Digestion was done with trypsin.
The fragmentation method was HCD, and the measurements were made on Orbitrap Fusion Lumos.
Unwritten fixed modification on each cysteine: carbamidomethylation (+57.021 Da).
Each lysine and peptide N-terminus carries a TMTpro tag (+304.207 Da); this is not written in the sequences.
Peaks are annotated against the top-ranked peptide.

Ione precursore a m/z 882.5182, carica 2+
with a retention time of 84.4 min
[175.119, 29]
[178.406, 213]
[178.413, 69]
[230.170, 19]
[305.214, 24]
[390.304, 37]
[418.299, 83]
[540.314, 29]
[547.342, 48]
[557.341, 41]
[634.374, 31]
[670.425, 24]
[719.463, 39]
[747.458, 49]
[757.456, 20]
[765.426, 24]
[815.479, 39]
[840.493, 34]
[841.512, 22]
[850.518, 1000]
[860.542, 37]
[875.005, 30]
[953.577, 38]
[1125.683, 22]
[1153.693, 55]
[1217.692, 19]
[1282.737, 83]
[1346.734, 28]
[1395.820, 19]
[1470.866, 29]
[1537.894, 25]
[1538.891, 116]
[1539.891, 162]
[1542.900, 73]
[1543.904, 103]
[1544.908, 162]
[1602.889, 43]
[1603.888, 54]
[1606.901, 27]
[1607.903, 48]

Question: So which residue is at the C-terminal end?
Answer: Arginine, R.

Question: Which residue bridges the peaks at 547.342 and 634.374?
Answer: The gap is 87.032, which matches serine (S), residue mass 87.032.

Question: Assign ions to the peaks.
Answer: 850.518 parent-CH4SO++ | 1282.737 y12-CH4SO | 418.299 b1 | 1153.693 y11-CH4SO | 747.458 b4 | 547.342 b2 | 557.341 y5 | 719.463 a4 | 953.577 y9-CH4SO | 860.542 b5 | 390.304 a1 | 840.493 y8-CH4SO | 634.374 b3 | 175.119 y1 | 540.314 y5-NH3 | 1346.734 y12 | 305.214 cleaved tag | 670.425 y6 | 757.456 y7 | 1217.692 y11

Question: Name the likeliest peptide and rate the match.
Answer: IESILM(ox)SLPLTAR
Conf.: very high, 99%